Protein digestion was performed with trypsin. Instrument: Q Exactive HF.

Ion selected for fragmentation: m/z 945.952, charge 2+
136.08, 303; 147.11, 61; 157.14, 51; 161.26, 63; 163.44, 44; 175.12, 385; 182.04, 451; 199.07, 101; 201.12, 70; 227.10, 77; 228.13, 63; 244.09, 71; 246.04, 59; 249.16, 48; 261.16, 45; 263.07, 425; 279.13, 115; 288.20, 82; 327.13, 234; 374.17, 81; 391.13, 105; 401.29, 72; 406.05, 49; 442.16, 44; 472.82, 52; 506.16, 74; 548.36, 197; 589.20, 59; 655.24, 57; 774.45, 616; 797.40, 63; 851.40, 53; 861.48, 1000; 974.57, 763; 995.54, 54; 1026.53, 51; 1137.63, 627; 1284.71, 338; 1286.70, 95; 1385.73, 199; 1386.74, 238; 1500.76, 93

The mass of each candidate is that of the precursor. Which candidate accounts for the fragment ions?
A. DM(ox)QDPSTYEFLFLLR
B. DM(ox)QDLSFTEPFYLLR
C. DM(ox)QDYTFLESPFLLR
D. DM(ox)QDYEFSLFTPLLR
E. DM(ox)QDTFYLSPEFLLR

Candidate E, DM(ox)QDTFYLSPEFLLR. Matched b and y ion counts: 9 for A, 8 for B, 11 for C, 8 for D and 14 for E.

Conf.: high
Ion assignments: 175.12 y(1), 288.20 y(2), 401.29 y(3), 548.36 y(4), 774.45 y(6), 861.48 y(7), 974.57 y(8), 1137.63 y(9), 1284.71 y(10), 1385.73 y(11), 1500.76 y(12), 263.07 b(2), 391.13 b(3), 506.16 b(4), 199.07 b(2)-CH4SO, 327.13 b(3)-CH4SO, 442.16 b(4)-CH4SO, 589.20 b(5)-H2O, 201.12 LS internal, 227.10 PE internal, 244.09 QD internal, 261.16 FL internal, 374.17 PEF internal, 136.08 immonium Y, 1386.74 y(11) iso1